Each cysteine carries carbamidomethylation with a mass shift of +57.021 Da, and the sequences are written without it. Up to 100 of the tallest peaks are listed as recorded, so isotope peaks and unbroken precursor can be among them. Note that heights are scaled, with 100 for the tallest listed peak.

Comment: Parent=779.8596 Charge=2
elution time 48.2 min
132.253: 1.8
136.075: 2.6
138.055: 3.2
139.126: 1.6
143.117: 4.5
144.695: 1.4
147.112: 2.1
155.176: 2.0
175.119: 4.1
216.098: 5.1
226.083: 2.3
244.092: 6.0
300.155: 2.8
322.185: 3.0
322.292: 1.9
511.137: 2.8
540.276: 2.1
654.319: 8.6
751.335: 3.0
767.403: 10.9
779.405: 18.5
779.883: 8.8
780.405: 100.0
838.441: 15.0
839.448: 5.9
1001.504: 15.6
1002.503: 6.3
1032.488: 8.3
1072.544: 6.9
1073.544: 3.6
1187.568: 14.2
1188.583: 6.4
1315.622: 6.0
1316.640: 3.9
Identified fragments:
540.276  y4
654.319  y5
767.403  y6
838.441  y7
1001.504  y8
1072.544  y9
1187.568  y10
1315.622  y11
244.092  b2
226.083  b2-H2O
216.098  a2
136.075  imm. Y
839.448  y7 isotope
1002.503  y8 isotope
1073.544  y9 isotope
Proposed peptide: NEQDAYAINSYTR(+14.02), probability 0.35 or something unlisted, probability 0.65

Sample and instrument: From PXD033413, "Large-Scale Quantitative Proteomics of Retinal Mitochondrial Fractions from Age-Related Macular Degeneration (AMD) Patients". This sample is of Homo sapiens origin. The sample: material: retinal pigment epithelium, organelle-enriched fraction; clinical group: early AMD (Minnesota Grading System stage 2). Protease for the digest: trypsin. MS/MS acquired on Orbitrap Fusion Lumos.